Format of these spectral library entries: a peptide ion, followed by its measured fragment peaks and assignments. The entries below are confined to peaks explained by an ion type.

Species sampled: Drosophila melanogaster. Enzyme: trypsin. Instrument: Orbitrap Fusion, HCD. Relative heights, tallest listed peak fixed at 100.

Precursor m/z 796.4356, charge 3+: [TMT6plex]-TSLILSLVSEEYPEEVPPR
  136.076:23 Y immonium
  175.119:28 y1
  197.128:13 internal VP
  199.107:13 internal PE-28
  217.082:20 internal SE
  227.102:22 internal PE
  230.170:78 whole tag
  331.217:21 b1
  352.197:40 y3-17
  356.144:29 internal PEE
  369.224:85 y3
  468.292:24 y4
  531.332:73 b3
  597.334:16 y5
  644.417:100 b4
  757.500:48 b5
  823.429:77 y7
  826.522:85 b6-18
  844.533:79 b6
  939.604:21 b7-18
  940.607:22 b7-18 13C
  957.617:16 b7
  958.622:17 b7 13C
  986.491:37 y8
  1056.682:13 b8
  1115.533:21 y9
  1331.606:26 y11
  1332.611:37 y11 13C
Certainty: high, 99%

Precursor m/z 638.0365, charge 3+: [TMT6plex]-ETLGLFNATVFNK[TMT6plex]
  120.081:53 F immonium
  186.087:4 internal NA
  230.170:31 whole tag
  262.118:16 internal FN
  333.155:2 internal FNA
  359.212:6 b1
  376.275:30 y1
  446.264:2 y6-17^2
  460.260:10 b2
  473.291:6 y2-17
  490.318:43 y2
  545.348:3 a3
  573.344:13 b3
  620.359:5 y3-17
  630.365:71 b4
  715.454:16 a5
  736.455:21 y4
  743.449:100 b5
  837.504:12 y5
  862.523:4 a6
  890.518:30 b6
  908.542:4 y6
  1004.561:13 b7
  1075.596:3 b8
  1076.600:4 b8 13C
  1158.634:6 b9-18
  1159.637:9 b9-18 13C
Certainty: high, 99%

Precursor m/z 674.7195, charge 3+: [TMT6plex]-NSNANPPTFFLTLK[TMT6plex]
  120.081:18 F immonium
  230.170:45 whole tag
  278.149:16 internal PPT-18
  296.160:13 internal PPT
  376.275:100 y1
  489.359:26 y2
  545.287:16 b3
  588.330:8 a4
  590.407:38 y3
  616.324:27 b4
  702.372:11 a5
  703.491:22 y4
  713.340:6 b5-17
  730.367:89 b5
  850.560:9 y5
Certainty: high, 99%

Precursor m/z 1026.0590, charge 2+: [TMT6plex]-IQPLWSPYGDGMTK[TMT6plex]
  159.092:4 W immonium
  230.170:100 whole tag
  315.259:35 a1
  339.202:4 internal QPL
  343.254:62 b1
  376.275:31 y1
  433.171:6 internal PYGD
  443.317:12 a2
  471.312:72 b2
  477.323:16 y2
  484.255:4 internal PLWS
  568.366:8 b3
  608.364:4 y3
  653.454:18 a4
  665.385:54 y4
  681.448:32 b4
  780.412:5 y5
  837.433:21 y6
  839.533:15 a5
  867.528:19 b5
  926.566:4 a6
  954.560:15 b6
  1000.491:6 y7
  1079.539:5 y8-18
  1097.548:48 y8
  1166.572:4 y9-18
  1184.580:26 y9
  1370.659:7 y10
  1562.781:4 y12-18
  1580.795:12 y12
Certainty: high, 99%

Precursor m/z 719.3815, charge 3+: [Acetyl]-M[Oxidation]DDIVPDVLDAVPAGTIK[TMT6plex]
  141.102:10 internal PA-28
  169.097:7 internal PA
  190.053:92 b1
  213.087:29 internal PD
  226.118:5 internal PAG
  230.170:26 whole tag
  300.155:6 internal LDA
  305.079:6 b2
  312.155:40 internal VPD
  344.145:6 internal DDI
  376.275:48 y1
  408.262:13 y6^2
  420.106:47 b3
  425.239:8 internal DIVP
  489.359:20 y2
  505.195:9 a4
  533.190:17 b4
  540.265:29 internal PDVLD
  590.406:8 y3
  611.302:13 internal PDVLDA
  647.428:32 y4
  797.508:10 y6-18
  815.517:100 y6
Certainty: high, 99%

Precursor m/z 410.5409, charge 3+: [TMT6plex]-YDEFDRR
  120.081:58 F immonium
  136.076:51 Y immonium
  158.092:11 y1-17
  166.113:71 y2^2
  175.119:71 y1
  230.170:98 whole tag
  297.160:14 y4^2
  314.193:34 y2-17
  331.219:10 y2
  352.677:9 y5-18^2
  361.682:24 y5^2
  365.238:17 a1
  393.233:30 b1
  429.220:35 y3-17
  508.259:100 b2
  576.288:15 y4-17
  609.307:20 a3
  637.302:27 b3
  705.330:8 y5-17
  820.357:13 y6-17
Certainty: high, 98%